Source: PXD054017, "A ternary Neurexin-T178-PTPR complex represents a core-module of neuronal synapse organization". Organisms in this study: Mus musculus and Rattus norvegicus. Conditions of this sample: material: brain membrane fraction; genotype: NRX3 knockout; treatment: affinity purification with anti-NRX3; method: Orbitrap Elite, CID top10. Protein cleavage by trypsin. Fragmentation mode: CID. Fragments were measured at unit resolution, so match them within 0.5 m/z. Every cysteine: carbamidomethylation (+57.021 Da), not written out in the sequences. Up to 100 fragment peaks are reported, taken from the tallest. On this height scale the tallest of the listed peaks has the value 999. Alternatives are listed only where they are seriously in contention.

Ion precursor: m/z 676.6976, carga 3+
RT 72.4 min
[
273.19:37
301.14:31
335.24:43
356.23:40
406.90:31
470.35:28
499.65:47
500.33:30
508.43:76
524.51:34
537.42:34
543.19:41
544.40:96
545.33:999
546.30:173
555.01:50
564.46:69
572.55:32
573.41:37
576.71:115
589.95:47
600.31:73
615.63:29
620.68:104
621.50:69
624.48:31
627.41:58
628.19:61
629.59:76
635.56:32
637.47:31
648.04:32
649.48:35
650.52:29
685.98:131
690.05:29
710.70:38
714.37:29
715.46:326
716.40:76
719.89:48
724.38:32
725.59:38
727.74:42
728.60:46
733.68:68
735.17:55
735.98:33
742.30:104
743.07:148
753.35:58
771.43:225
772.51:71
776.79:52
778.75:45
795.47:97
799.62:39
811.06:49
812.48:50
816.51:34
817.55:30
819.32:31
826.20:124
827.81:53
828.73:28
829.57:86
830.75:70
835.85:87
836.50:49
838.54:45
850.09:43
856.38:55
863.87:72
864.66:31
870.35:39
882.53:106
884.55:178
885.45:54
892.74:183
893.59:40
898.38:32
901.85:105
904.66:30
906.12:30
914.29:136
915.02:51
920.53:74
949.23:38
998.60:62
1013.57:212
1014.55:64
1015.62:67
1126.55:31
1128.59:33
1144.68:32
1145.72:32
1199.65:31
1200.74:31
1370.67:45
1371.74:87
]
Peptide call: LIEGMQVLEWNGIPLTSK 99%
PTMs: none; Matched intensity: 47%; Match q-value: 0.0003; Taxon: Mus musculus; Residues whose order the peaks leave open: G4-M5, Q6-V7, P14-L15, T16-K18
Peak identities:
y5: 545.33
y7: 715.46
b7: 771.43
b9: 1013.57
b8: 884.55
y5 iso1: 546.30
y13^2: 743.07
b12^2: 685.98
y16^2: 901.85
b13^2: 742.30
b5: 544.40
y8: 829.57
y7 iso1: 716.40
y9^2: 508.43
b7 iso1: 772.51
y9: 1015.62
b9 iso1: 1014.55
b8 iso1: 885.45
y8-17: 812.48
b12: 1370.67
y3: 335.24
b3: 356.23
y10: 1144.68
b10: 1199.65